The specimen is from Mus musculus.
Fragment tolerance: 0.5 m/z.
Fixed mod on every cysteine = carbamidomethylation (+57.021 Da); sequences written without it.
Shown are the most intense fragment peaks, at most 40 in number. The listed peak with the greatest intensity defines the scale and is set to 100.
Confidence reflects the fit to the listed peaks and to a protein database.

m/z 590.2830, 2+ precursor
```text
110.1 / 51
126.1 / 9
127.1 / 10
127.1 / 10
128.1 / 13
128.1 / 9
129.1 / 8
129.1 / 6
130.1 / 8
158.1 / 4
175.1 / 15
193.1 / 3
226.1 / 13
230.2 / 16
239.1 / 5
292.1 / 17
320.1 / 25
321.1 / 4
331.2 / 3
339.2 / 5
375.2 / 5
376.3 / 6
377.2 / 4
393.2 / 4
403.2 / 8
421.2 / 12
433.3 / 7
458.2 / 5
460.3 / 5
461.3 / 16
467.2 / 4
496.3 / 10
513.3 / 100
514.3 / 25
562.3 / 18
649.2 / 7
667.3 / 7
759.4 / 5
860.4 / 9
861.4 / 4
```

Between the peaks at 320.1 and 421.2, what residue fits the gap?
The gap comes to 101.1. The residue that fits is threonine (T), residue mass 101.0.

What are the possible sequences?
1. RYTIY[Phospho]DLR	90%

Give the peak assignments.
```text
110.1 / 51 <?>
126.1 / 9 <?>
127.1 / 10 <?>
127.1 / 10 <?>
128.1 / 13 <?>
128.1 / 9 <?>
129.1 / 8 <?>
129.1 / 6 <?>
130.1 / 8 <?>
158.1 / 4 <y1-NH3>
175.1 / 15 <y1>
193.1 / 3 <?>
226.1 / 13 <?>
230.2 / 16 <?>
239.1 / 5 <?>
292.1 / 17 <a2>
320.1 / 25 <b2>
321.1 / 4 <?>
331.2 / 3 <?>
339.2 / 5 <?>
375.2 / 5 <?>
376.3 / 6 <?>
377.2 / 4 <?>
393.2 / 4 <a3>
403.2 / 8 <?>
421.2 / 12 <b3>
433.3 / 7 <?>
458.2 / 5 <?>
460.3 / 5 <?>
461.3 / 16 <?>
467.2 / 4 <?>
496.3 / 10 <?>
513.3 / 100 <?>
514.3 / 25 <?>
562.3 / 18 <?>
649.2 / 7 <?>
667.3 / 7 <?>
759.4 / 5 <?>
860.4 / 9 <y6>
861.4 / 4 <y6 13C>
```

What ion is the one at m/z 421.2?
The peak at m/z 421.2 is the ion b3, which here means the first 3 residues (RYT), charge 1+.

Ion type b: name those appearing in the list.
b2 and b3.

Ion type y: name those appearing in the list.
y1 and y6.